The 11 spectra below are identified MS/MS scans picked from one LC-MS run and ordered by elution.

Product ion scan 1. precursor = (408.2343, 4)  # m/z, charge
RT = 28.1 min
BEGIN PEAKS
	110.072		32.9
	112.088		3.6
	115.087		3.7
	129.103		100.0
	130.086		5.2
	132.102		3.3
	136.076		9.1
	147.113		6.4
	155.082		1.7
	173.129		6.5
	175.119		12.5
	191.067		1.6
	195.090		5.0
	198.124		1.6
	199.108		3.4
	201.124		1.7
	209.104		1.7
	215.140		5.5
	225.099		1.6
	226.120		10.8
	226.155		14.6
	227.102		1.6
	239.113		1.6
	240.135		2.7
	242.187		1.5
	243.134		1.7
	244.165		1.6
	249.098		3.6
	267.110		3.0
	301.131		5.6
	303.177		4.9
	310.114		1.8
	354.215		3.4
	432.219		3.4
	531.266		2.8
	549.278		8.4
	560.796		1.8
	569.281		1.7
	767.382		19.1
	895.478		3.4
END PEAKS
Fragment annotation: y1 175.119, y2 303.177, y3 432.219, y4 569.281, y6 767.382, y7 895.478, y9++ 560.796, a1 129.103, internal PQ-CO 198.124, internal PT 199.108, internal PQ 226.120, internal KP 226.155, internal TH 239.113, internal HE-H2O 249.098, internal HE 267.110, internal KPQ 354.215, imm. H 110.072, imm. R-NH3 112.088
Hits: {"[Carbamyl]-IKPKPQKPTHEQR": "99%"}
Precursor error: -1.8 ppm
From protein: Insulin receptor substrate 4 (IRS4, O14654)
Residues the ladder does not order: I1-K4, P5-Q6, P8-T9

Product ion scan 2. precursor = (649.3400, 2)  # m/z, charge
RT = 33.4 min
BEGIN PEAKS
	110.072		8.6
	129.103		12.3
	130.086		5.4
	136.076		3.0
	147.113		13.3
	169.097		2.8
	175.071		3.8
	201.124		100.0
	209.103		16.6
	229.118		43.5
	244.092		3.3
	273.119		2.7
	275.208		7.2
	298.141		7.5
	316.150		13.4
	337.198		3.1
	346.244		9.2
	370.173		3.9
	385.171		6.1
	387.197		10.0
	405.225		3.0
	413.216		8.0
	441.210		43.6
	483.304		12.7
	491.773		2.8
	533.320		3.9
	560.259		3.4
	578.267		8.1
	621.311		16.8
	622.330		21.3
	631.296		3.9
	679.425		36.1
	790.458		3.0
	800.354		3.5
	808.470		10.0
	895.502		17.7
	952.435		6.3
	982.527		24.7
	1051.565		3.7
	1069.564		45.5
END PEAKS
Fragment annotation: y1 147.113, y2 275.208, y3 346.244, y4 483.304, y6 679.425, y7 808.470, y8 895.502, y9 982.527, y9++ 491.773, y10 1069.564, b2 229.118, b3 316.150, b9 952.435, y1-H2O 129.103, y1-NH3 130.086, y7-H2O 790.458, y10-H2O 1051.565, b3-H2O 298.141, b4-H2O 385.171, a2 201.124, internal SS 175.071, internal HA 209.103, internal HAK 337.198, internal PVHA 405.225, internal PVHAK 533.320, imm. H 110.072
Hits: {"DLSSSEPVHAKK": "99%"}
Precursor error: -1.5 ppm
From protein: Nucleolar complex protein 3 homolog (NOC3L, Q8WTT2)
Residues the ladder does not order: D1-L2, P7-V8

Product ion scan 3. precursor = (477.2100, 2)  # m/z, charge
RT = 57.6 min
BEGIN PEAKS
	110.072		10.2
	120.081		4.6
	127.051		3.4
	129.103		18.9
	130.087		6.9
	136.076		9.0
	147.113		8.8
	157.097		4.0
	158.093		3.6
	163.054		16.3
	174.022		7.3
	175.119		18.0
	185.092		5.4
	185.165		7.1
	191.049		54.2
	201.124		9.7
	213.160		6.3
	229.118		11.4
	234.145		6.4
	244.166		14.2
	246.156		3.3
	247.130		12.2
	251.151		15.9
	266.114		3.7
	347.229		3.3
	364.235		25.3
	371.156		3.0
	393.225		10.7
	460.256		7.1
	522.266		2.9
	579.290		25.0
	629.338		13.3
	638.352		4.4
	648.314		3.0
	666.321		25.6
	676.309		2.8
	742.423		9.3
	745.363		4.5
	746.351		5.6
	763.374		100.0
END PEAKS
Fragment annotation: y1 175.119, y2 246.156, y3 393.225, y4 522.266, y5 579.290, y6 666.321, y7 763.374, b1 191.049, y1-NH3 158.093, y6-H2O 648.314, y7-H2O 745.363, y7-NH3 746.351, a1 163.054, internal PS-CO 157.097, internal PS 185.092, internal PSGE 371.156, imm. F 120.081
Hits: {"[Carbamyl]-M[Oxidation]PSGEFAR": "99%"}
Precursor error: -1.9 ppm
From protein: Proliferating cell nuclear antigen (PCNA, P12004)
Residues the ladder does not order: none

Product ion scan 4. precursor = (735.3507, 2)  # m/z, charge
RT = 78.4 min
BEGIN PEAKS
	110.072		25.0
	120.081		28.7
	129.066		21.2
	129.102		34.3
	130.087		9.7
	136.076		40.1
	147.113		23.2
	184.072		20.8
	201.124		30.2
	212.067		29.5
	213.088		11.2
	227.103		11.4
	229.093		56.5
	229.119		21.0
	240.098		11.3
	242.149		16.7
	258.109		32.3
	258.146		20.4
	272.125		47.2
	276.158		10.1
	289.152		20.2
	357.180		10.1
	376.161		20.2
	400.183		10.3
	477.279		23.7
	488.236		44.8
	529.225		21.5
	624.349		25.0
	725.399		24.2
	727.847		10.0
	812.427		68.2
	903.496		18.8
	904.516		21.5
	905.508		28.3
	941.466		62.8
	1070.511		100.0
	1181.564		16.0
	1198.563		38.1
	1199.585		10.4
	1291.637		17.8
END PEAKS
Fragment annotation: y1 147.113, y4 477.279, y5 624.349, y6 725.399, y7 812.427, y8 941.466, y9 1070.511, y10 1198.563, b2 272.125, b3 400.183, b4 529.225, y1-H2O 129.102, y1-NH3 130.087, internal QE-H2O 240.098, internal IQ 242.149, internal QE 258.109, imm. F 120.081
Hits: {"[Carbamyl]-DIQEESTFSSRK": "99%"}
Precursor error: +5.1 ppm
From protein: Leucine-rich PPR motif-containing protein, mitochondrial (LRPPRC, P42704)
Residues the ladder does not order: D1-I2, S9-R11

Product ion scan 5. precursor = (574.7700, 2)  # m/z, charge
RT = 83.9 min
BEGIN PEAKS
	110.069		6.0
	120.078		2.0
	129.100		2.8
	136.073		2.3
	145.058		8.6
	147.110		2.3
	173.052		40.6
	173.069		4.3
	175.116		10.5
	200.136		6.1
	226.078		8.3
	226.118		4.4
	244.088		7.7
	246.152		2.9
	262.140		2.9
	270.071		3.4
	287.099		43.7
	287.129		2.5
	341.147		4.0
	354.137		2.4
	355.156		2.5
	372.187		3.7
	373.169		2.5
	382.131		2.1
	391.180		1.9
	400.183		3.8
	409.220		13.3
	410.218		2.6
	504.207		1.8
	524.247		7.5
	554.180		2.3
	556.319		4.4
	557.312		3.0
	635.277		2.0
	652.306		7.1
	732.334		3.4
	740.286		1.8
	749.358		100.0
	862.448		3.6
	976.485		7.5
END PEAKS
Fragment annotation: y3 409.220, y4 524.247, y5 652.306, y6 749.358, y7 862.448, y8 976.485, b2 287.099, b3 400.183, y5-NH3 635.277, y6-NH3 732.334, b2-NH3 270.071, a3 372.187, internal PQ 226.118, internal PQD 341.147, internal PQDY 504.207
Hits: {"[Carbamyl]-ENLPQDYAR": "99%"}
Precursor error: -0.3 ppm
From protein: Pre-rRNA-processing protein TSR1 homolog (TSR1, Q2NL82)
Residues the ladder does not order: Y7-R9

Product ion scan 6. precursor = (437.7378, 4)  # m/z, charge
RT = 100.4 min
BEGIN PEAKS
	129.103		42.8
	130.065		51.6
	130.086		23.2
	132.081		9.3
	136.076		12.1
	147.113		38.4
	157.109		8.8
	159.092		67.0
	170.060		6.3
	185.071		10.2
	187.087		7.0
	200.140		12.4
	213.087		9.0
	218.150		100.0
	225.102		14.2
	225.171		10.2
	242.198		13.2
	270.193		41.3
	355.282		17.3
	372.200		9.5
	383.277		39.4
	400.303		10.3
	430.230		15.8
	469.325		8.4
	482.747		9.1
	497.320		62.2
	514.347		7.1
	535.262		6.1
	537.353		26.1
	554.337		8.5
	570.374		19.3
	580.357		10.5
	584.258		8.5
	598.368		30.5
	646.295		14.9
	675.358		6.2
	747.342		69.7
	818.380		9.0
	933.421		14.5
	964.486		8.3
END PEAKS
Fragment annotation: y1 147.113, y2 218.150, y4 430.230, y8 964.486, y8++ 482.747, b2 270.193, b3 383.277, b4 497.320, b5 598.368, y1-H2O 129.103, y1-NH3 130.086, y2-H2O 200.140, b5-H2O 580.357, a2 242.198, a3 355.282, a4 469.325, a5 570.374, internal PD 213.087, internal TNR 372.200, internal TNRY 535.262, imm. Y 136.076, imm. W 159.092
Hits: {"RLLNTWTNRYPDAK": "99%"}
Precursor error: +3.2 ppm
From protein: DNA-dependent protein kinase catalytic subunit (PRKDC, P78527)
Residues the ladder does not order: R1-L2, T7-Y10, P11-D12

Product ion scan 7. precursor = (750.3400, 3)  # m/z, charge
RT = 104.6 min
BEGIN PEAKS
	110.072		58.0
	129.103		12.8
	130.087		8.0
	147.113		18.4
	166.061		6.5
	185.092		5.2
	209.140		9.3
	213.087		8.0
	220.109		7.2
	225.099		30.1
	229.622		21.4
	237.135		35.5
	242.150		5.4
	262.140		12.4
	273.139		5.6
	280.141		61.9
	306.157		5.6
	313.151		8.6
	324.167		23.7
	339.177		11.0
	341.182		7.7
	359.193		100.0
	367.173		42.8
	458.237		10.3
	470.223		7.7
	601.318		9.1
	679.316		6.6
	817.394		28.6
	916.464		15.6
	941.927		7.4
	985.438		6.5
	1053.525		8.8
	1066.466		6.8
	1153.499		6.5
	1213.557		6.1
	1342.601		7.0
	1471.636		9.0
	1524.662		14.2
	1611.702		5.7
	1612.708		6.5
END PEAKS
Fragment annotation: y1 147.113, y2 262.140, y3 359.193, y5 601.318, y7 817.394, y8 916.464, y9 1053.525, y10 1213.557, y11 1342.601, y12 1471.636, y17++ 941.927, y18++ 985.438, b2 280.141, b3 367.173, b7 679.316, y1-H2O 129.103, y1-NH3 130.087, y3-H2O 341.182, y4-H2O 470.223, a3 339.177, internal SP 185.092, internal HV-CO 209.140, internal PD 213.087, internal HS 225.099, internal HV 237.135, internal HVS-H2O 306.157, internal PSGA 313.151, internal HVS 324.167, imm. H 110.072
Hits: {"[Carbamyl]-VHSPSGAVEEC[Carbamidomethyl]HVSELEPDK": "90%"}
Precursor error: -3.8 ppm
From protein: Filamin-B (FLNB, O75369)
Residues the ladder does not order: V1-H2, P4-A7, S14-E15, L16-E17

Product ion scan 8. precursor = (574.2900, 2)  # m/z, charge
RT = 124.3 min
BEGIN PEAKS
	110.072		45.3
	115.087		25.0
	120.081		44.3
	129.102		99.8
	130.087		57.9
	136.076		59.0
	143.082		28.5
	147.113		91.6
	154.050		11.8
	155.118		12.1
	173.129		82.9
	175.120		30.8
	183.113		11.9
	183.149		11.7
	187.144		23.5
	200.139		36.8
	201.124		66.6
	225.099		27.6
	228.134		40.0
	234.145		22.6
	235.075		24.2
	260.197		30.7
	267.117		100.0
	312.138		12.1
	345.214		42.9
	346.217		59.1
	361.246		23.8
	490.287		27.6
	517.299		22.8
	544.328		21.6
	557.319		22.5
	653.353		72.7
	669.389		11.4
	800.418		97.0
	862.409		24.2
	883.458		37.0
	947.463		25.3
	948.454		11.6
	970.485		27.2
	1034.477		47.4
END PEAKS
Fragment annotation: y1 147.113, y2 260.197, y3 361.246, y4 490.287, y5 653.353, y6 800.418, y7 947.463, y8 1034.477, b2 201.124, y1-H2O 129.102, y1-NH3 130.087, y7-CH4SO 883.458, y8-CH4SO 970.485, b2-H2O 183.113, a2 173.129, internal SM[Oxidation] 235.075, imm. F 120.081, imm. Y 136.076
Hits: {"LSM[Oxidation]FYETLK": "99%"}
Precursor error: +2.0 ppm
From protein: InaD-like protein (PATJ, Q8NI35)
Residues the ladder does not order: none

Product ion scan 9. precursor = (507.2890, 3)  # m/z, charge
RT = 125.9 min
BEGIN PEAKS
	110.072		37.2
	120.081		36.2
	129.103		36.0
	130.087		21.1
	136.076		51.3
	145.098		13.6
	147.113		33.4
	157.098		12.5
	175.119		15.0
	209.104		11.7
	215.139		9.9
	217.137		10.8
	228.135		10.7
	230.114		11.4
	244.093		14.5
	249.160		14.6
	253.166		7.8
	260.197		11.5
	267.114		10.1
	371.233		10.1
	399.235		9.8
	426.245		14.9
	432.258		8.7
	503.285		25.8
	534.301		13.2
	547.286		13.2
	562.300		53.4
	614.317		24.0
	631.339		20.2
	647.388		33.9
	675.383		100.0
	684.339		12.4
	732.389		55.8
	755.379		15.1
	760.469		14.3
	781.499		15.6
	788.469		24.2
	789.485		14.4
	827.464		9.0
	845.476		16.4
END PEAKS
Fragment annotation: y1 147.113, y2 260.197, y4 503.285, y5 631.339, y6 732.389, y7 845.476, b3 399.235, b4 562.300, b5 675.383, b6 788.469, y1-H2O 129.103, y1-NH3 130.087, y3-NH3 371.233, y5-NH3 614.317, y7-H2O 827.464, b2-NH3 253.166, a4 534.301, a5 647.388, a6 760.469, internal LT 215.139, internal TQ 230.114, internal QD 244.093, imm. Y 136.076
Hits: {"LREYLLTQDQLK": "99%"}
Precursor error: +3.0 ppm
From protein: RNA exonuclease 1 homolog (REXO1, Q8N1G1)
Residues the ladder does not order: L1-E3, D9-Q10

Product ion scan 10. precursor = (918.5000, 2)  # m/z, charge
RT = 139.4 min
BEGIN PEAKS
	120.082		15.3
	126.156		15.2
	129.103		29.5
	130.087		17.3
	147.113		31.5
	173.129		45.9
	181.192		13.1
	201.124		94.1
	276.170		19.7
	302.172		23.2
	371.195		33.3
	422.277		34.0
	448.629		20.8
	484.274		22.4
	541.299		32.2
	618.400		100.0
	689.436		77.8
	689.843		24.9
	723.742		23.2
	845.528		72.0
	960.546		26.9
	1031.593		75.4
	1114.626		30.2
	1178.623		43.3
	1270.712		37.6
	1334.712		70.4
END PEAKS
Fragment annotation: y1 147.113, y3 422.277, y5 618.400, y6 689.436, y8 845.528, y9 960.546, y10 1031.593, y11 1178.623, y13 1334.712, b2 201.124, b3 302.172, y1-H2O 129.103, y1-NH3 130.087, y11-CH4SO 1114.626, y13-CH4SO 1270.712, b4-H2O 371.195, b5-H2O 484.274, b6-H2O 541.299, a2 173.129, internal FK 276.170, imm. F 120.082
Hits: {"TVTSLGVM[Oxidation]ADGVAPVFKK": "99%"}
Precursor error: -0.4 ppm
From protein: WW domain-binding protein 4 (WBP4, O75554)
Residues the ladder does not order: T1-V2, S4-L5, G6-V7, G11-V12, P14-V15, F16-K17

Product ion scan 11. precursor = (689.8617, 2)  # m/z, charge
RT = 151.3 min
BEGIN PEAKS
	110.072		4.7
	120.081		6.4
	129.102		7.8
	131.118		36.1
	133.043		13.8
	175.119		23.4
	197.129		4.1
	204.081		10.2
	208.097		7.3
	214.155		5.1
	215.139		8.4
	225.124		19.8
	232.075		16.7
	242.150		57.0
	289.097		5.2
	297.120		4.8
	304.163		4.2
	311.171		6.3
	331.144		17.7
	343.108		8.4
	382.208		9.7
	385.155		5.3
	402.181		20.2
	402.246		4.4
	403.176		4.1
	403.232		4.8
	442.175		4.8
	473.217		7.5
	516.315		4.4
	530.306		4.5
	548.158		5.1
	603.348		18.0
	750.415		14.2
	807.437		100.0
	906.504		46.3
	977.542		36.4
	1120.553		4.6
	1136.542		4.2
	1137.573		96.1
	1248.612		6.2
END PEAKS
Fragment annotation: y1 175.119, y2 304.163, y3 403.232, y4 516.315, y5 603.348, y6 750.415, y7 807.437, y8 906.504, y9 977.542, y10 1137.573, b2 242.150, b3 402.181, b4 473.217, y10-NH3 1120.553, y11-NH3 1248.612, b2-NH3 225.124, b3-NH3 385.155, a2 214.155, internal C[Carbamidomethyl]A-CO 204.081, internal C[Carbamidomethyl]A 232.075, internal QC[Carbamidomethyl] 289.097, internal C[Carbamidomethyl]AV 331.144, imm. F 120.081, imm. C(cam) 133.043
Hits: {"LQC[Carbamidomethyl]AVGFSIVER": "99%"}
Precursor error: +1.0 ppm
From protein: Archaemetzincin-2 (AMZ2, Q86W34)
Residues the ladder does not order: L1-Q2

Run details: Organism of origin: Homo sapiens. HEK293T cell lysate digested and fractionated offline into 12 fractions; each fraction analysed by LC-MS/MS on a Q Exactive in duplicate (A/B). The sample: strain: HEK293T; material: cells; method: Q Exactive, data-dependent MS/MS. The digestion used trypsin. Dissociation method: HCD.